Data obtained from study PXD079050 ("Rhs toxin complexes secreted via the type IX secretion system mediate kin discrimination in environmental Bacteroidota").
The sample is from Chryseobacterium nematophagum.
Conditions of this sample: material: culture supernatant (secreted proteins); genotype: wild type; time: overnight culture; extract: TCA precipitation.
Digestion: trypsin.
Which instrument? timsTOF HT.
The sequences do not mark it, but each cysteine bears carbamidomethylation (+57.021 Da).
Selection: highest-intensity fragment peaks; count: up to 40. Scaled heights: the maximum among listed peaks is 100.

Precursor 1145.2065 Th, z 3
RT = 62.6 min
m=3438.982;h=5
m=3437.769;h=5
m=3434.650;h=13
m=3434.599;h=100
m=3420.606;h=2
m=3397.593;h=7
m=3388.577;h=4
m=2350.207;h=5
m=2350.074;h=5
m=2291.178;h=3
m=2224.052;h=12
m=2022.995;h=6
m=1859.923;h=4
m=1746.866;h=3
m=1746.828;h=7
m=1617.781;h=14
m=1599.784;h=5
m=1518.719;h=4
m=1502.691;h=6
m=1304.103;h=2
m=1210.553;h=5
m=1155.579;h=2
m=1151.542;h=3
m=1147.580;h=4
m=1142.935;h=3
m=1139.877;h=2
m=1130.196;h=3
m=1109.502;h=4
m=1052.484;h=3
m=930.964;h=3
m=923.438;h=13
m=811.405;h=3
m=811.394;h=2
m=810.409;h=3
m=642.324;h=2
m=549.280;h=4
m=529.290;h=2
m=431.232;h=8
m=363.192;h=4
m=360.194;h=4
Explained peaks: y3 +TSR 363.192 | y4 +W 549.280 | y7 +NPY 923.438 | y8 +E 1052.484 | y9 +G 1109.502 | y10 +T 1210.553 | y20 2350.074 | b3 +VM(+15.99)L 360.194 | b4 +A 431.232 | b6 +PN 642.324 | b12 1155.579 | b15 +DFT 1518.719 | b16 +V 1617.781 | b17 +E 1746.828 | b18 +L 1859.923 | b19 +Y 2022.995 | b21 +NS 2224.052 | b16-H2O 1599.784
Proposed sequence: VM(+15.99)LAPNGGNTIADFTVELYNSTGENPYWTSR
How sure: 99%
Chemical formula: C151H225N39O51S
Calculated monoisotopic mass: 3432.5932 Da
Matched intensity: 37%
Bonds covered: 16 of 30
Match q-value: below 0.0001
Neutral mass: 3432.598 Da